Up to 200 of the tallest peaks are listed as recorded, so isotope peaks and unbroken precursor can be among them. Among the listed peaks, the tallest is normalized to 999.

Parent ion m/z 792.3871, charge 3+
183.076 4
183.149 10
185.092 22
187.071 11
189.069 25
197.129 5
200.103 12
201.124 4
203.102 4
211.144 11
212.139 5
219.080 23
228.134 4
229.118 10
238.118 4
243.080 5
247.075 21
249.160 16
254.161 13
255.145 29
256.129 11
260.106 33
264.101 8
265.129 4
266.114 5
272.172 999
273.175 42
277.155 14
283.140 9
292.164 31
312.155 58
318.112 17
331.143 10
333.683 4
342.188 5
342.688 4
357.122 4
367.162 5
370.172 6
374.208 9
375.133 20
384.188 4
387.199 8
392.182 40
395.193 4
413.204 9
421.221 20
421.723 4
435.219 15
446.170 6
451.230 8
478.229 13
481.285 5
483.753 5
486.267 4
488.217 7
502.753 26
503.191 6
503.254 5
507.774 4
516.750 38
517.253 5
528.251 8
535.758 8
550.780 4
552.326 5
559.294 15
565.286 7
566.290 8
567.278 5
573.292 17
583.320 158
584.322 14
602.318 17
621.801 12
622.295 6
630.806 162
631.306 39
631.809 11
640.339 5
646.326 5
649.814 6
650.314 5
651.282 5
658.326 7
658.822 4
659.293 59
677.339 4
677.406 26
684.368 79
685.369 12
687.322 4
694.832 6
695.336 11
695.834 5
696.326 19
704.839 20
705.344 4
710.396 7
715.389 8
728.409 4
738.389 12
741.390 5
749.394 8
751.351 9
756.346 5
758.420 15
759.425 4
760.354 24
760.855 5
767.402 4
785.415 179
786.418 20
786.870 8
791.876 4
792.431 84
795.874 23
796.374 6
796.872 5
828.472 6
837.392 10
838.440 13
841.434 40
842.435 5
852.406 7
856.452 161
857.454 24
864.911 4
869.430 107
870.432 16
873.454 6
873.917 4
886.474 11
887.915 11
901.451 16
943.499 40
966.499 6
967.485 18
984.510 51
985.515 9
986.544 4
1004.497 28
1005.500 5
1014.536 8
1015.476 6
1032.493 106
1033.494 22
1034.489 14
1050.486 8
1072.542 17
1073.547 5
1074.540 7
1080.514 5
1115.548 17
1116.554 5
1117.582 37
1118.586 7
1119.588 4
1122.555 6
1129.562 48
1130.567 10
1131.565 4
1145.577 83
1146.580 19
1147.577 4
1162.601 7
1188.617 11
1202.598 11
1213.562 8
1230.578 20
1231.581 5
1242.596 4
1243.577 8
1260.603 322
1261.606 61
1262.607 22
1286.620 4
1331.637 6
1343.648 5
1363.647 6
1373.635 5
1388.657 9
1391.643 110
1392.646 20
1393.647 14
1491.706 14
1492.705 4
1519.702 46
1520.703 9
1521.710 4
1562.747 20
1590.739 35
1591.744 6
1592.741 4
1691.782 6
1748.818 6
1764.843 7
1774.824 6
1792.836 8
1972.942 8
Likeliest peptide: MGEGQRPIYLDMQATTPVDPR, high, 99%
PTMs: none | Precursor error: -0.6 ppm | Matched intensity: 84% | Backbone bonds with an ion: 19 of 20 | Protein's organism: Chaetomium thermophilum | Observed mass: 2374.139 Da
Labelled peaks:
183.149 internal PI-CO
185.092 internal TT-H2O
187.071 internal GE
189.069 b_2
197.129 internal PV
200.103 internal QA
201.124 internal LD-CO
203.102 internal TT
211.144 internal PI
219.080 internal DM-CO
229.118 internal LD
247.075 internal DM
249.160 internal IY-CO
254.161 y_2-H2O
255.145 y_2-NH3
260.106 internal MQ
272.172 y_2
273.175 y_2+i
277.155 internal IY
292.164 y_5²⁺
312.155 internal PVD
318.112 b_3
331.143 internal MQA
333.683 y_6-H2O²⁺
342.188 internal GQR
357.122 b_4-H2O
370.172 y_3-NH3
374.208 internal PIY
375.133 b_4
387.199 y_3
392.182 internal YLD
413.204 internal TPVD
435.219 b_8²⁺
446.170 internal DMQA
483.753 y_9-H2O²⁺
486.267 y_4
488.217 internal LDMQ
503.191 b_5
516.750 b_9²⁺
517.253 b_9²⁺+i
566.290 y_5-NH3
573.292 b_10²⁺
583.320 y_5
584.322 y_5+i
602.318 internal PIYLD
621.801 b_11-H2O²⁺
622.295 b_11-NH3²⁺
630.806 b_11²⁺
631.306 b_11²⁺+i
631.809 b_11²⁺+2i
659.293 b_6
684.368 y_6
685.369 y_6+i
687.322 b_12-H2O²⁺
696.326 b_12²⁺
751.351 b_13-H2O²⁺
756.346 b_7
760.354 b_13²⁺
760.855 b_13²⁺+i
767.402 y_7-H2O
785.415 y_7
786.418 y_7+i
786.870 b_14-H2O²⁺
795.874 b_14²⁺
796.374 b_14²⁺+i
796.872 b_14²⁺+2i
837.392 b_15-H2O²⁺
838.440 y_8-H2O
841.434 a_8
842.435 a_8+i
852.406 b_8-NH3
856.452 y_8
857.454 y_8+i
869.430 b_8
870.432 b_8+i
887.915 b_16-H2O²⁺
966.499 y_9-H2O
967.485 y_9-NH3
984.510 y_9
985.515 y_9+i
1004.497 a_9
1005.500 a_9+i
1032.493 b_9
1033.494 b_9+i
1034.489 b_9+2i
1115.548 y_10
1116.554 y_10+i
1117.582 a_10
1118.586 a_10+i
1119.588 a_10+2i
1122.555 y_20²⁺
1145.577 b_10
1146.580 b_10+i
1147.577 b_10+2i
1213.562 y_11-NH3
1230.578 y_11
1231.581 y_11+i
1242.596 b_11-H2O
1243.577 b_11-NH3
1260.603 b_11
1261.606 b_11+i
1262.607 b_11+2i
1363.647 a_12
1373.635 b_12-H2O
1391.643 b_12
1392.646 b_12+i
1393.647 b_12+2i
1491.706 a_13
1492.705 a_13+i
1519.702 b_13
1520.703 b_13+i
1521.710 b_13+2i
1562.747 a_14
1590.739 b_14
1591.744 b_14+i
1592.741 b_14+2i
1691.782 b_15
1764.843 a_16
1774.824 b_16-H2O
1792.836 b_16

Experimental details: Biological source: Thermochaetoides thermophila. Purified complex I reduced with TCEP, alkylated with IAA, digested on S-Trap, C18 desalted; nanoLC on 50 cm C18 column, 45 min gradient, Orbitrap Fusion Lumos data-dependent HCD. Recorded for this sample: material: purified mitochondrial complex I. enzyme=trypsin. MS/MS on Orbitrap Fusion Lumos, fragmentation by HCD.